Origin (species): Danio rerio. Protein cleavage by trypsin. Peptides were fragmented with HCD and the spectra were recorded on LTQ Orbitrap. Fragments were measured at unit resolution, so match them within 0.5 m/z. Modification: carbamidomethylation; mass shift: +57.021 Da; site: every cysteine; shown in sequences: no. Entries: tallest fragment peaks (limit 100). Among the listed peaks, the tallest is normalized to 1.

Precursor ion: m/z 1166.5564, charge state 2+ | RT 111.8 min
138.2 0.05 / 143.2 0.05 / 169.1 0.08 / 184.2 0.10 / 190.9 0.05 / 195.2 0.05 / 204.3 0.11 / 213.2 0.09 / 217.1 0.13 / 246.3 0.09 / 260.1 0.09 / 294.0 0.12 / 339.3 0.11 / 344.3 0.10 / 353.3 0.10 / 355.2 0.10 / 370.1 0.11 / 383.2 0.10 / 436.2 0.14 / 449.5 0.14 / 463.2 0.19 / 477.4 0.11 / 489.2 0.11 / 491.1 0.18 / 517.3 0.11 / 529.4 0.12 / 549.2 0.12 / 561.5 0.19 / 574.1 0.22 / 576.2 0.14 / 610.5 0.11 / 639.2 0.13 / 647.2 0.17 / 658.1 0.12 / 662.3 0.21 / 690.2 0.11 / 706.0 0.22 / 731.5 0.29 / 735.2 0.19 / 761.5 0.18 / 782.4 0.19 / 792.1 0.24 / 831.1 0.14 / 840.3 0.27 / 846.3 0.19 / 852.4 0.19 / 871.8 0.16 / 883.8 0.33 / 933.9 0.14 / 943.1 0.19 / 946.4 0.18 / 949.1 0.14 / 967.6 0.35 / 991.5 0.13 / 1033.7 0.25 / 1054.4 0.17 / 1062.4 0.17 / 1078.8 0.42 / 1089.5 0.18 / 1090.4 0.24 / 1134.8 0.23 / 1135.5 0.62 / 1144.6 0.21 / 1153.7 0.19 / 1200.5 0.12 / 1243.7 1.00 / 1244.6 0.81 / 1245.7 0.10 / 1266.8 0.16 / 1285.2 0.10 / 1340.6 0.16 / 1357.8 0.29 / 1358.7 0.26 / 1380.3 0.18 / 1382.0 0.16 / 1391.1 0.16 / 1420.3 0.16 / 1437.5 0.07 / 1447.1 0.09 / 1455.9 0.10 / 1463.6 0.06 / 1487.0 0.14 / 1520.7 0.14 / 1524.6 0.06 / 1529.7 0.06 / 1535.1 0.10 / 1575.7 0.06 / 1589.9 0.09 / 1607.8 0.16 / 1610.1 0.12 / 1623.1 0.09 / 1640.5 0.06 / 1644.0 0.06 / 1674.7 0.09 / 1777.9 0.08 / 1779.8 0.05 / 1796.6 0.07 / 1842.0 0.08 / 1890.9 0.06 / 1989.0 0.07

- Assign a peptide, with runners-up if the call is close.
  FPVFSM(ox)SYNPAENAVLLCTR - 99%

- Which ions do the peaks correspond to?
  [(436.2, "y3"), (549.2, "y4"), (662.3, "y5"), (761.5, "y6"), (946.4, "y8"), (574.1, "y10^2"), (1243.7, "y11"), (1357.8, "y12"), (1520.7, "y13"), (1607.8, "y14"), (1842.0, "y16"), (1989.0, "y17"), (344.3, "b3"), (491.1, "b4"), (1089.5, "b9"), (1340.6, "y12-17"), (217.1, "a2"), (463.2, "a4"), (1244.6, "y11 iso1"), (1358.7, "y12 iso1")]

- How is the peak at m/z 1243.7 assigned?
  Peak at m/z 1243.7, assigned y11: the last 11 residues (PAENAVLLCTR), charge 1+.

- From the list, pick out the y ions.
  y3, y4, y5, y6, y8, y10, y11, y12, y13, y14, y16 and y17.